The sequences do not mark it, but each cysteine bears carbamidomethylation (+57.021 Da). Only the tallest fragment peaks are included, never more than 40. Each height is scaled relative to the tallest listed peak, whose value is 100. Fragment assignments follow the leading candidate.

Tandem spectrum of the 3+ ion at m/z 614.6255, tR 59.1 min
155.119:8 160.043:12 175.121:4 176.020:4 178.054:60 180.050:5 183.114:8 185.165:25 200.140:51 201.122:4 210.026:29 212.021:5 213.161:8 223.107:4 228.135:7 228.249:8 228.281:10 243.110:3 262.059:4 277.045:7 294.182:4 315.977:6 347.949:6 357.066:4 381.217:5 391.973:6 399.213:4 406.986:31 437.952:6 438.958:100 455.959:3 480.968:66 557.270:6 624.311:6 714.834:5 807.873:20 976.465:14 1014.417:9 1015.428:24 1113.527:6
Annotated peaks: y2 +FK (294.182), y3 +S (381.217), y5 +GW (624.311), y9 (976.465), y10 +H (1113.527), y10++ (557.270), y13++ +DSL (714.834), y15++ +GE (807.873), b2 +NI (228.135), a2 (200.140)
Interpretation: NIGEDSLHGGTHGWSFK
Match confidence: 0.90
PTMs: none
Elemental formula: C81H116N24O26
Theoretical neutral mass: 1840.8493 Da
Matched intensity: 21%
Cleavages seen: 7 of 16
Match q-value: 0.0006
Precursor neutral mass: 1840.855 Da
Residues whose order the peaks leave open: N1-I2, G3-E4, D5-L7, G9-H12, G13-W14, F16-K17

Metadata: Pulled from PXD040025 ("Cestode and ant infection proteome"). Species of origin: Temnothorax nylanderi. Cleavage enzyme: trypsin. Note that the data were acquired on Q Exactive HF with HCD fragmentation.